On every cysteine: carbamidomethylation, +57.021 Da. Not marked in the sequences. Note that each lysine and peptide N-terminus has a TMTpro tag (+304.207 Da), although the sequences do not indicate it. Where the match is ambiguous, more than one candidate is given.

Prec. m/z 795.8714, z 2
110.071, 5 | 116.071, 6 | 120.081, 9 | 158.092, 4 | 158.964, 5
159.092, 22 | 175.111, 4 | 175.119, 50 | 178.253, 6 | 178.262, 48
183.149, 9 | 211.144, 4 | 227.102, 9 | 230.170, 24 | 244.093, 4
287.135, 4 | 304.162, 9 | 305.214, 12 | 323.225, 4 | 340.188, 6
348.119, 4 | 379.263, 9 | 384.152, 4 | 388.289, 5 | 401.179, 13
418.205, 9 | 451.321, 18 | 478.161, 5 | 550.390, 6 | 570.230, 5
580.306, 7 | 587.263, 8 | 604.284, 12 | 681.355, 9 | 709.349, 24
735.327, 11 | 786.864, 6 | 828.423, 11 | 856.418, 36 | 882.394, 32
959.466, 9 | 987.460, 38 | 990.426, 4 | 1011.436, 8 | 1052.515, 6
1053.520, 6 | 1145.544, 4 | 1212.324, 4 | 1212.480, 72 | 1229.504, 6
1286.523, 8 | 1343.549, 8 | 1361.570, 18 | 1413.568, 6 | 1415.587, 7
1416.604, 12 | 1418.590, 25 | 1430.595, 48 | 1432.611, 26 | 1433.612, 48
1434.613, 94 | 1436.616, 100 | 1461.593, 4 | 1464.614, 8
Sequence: GW[+31.9898]EFMWNER
Probability correct: 90%
Chemical formula: C66[13C]7H100N16[15N]2O20S
Calculated monoisotopic mass: 1589.7258 Da
Mass error: +1.6 ppm
Share of listed intensity explained: 40%
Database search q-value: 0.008
Residues the ladder does not order: none
Peak annotations: y1 = 175.119; y2 = 304.162; y3 = 418.205; y4 = 604.284; y5 = 735.327; y6 = 882.394; y7 = 1011.436; y8 = 1229.504; b2 = 580.306; b3 = 709.349; b4 = 856.418; b5 = 987.460; y1-NH3 = 158.092; y2-NH3 = 287.135; y3-NH3 = 401.179; y4-NH3 = 587.263; y8-NH3 = 1212.480; a3 = 681.355; a4 = 828.423; a5 = 959.466; parent-H2O++ = 786.864; Imm-F = 120.081; Imm-W = 159.092; intact tag = 305.214

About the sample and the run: The sample comes from Mus musculus. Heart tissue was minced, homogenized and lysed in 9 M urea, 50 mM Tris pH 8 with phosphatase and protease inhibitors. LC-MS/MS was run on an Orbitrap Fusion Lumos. Sample details: material: heart. The peptides come from proteins digested with trypsin. Instrument: Orbitrap Fusion Lumos, HCD.